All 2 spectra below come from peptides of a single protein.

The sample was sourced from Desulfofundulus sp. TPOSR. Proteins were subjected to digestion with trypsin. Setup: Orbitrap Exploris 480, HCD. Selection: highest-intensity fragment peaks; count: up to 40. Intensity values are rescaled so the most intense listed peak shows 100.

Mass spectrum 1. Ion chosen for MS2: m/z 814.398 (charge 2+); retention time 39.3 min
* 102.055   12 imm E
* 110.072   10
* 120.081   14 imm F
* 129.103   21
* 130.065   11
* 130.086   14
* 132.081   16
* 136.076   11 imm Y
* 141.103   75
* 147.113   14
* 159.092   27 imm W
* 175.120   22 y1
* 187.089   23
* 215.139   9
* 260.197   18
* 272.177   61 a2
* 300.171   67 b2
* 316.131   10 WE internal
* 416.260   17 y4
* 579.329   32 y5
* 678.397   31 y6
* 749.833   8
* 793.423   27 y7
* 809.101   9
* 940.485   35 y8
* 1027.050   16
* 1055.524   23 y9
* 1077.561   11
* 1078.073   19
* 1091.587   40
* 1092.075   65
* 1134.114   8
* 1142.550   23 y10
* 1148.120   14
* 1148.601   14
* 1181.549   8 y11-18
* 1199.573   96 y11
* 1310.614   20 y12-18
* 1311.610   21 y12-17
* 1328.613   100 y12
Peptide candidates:
  LWEGSDFDVYGALR, probability 0.99

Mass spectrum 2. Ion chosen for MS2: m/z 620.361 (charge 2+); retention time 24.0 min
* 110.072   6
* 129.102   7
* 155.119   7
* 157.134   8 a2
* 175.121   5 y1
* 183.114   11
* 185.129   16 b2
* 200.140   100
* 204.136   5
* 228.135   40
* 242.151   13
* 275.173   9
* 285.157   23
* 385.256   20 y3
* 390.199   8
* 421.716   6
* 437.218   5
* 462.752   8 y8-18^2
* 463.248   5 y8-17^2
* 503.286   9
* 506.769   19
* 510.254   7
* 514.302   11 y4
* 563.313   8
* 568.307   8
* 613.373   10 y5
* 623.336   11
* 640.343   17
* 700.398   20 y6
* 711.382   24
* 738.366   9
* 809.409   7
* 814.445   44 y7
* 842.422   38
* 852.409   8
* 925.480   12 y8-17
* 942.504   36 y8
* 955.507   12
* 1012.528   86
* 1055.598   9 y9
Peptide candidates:
  LAIQNSVEPIR, probability 0.99

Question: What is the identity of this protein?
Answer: ATP-binding protein (SAMN02745219_01082, A0A1M6E0A6, Desulfofundulus thermosubterraneus).

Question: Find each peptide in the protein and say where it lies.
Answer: LWEGSDFDVYGALR (477-490), LAIQNSVEPIR (907-917).

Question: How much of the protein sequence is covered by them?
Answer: 25 of 1134 amino acid residues (2%).